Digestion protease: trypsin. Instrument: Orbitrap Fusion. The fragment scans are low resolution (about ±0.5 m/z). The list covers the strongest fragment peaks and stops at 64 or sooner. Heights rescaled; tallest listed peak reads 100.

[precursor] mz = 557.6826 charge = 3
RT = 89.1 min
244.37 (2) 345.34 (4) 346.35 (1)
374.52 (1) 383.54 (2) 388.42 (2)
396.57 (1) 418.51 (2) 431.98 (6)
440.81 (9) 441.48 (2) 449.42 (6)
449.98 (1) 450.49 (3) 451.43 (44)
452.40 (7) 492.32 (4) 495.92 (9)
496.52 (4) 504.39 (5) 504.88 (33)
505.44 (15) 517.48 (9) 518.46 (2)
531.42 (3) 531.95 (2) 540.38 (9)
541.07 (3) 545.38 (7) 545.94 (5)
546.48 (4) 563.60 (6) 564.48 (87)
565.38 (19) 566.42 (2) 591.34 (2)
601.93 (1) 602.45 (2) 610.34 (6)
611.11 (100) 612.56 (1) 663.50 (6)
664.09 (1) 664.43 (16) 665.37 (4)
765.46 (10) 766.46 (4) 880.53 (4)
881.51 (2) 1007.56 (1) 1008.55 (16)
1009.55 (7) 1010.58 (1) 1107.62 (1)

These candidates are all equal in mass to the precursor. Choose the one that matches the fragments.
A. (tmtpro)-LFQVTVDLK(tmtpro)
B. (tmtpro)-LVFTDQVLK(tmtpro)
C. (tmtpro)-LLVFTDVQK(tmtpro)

B

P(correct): 0.99
Ions assigned: b4++ at 383.54, b1+ at 418.51, b5-H2O++ at 431.98, b5++ at 440.81, y1+ at 451.43, y1+ isotope at 452.40, b6-H2O++ or y6-NH3++ at 495.92, y6++ at 504.39, b2+ at 517.48, b2+ isotope at 518.46, b7-H2O++ at 545.38, y2+ at 564.48, y2+ isotope at 565.38, b8++ at 611.11, y3+ at 663.50, b3+ at 664.43, b3+ isotope at 665.37, b4+ at 765.46, b4+ isotope at 766.46, b5+ at 880.53, b5+ isotope at 881.51, b6+ at 1008.55, b6+ isotope at 1009.55, b7+ at 1107.62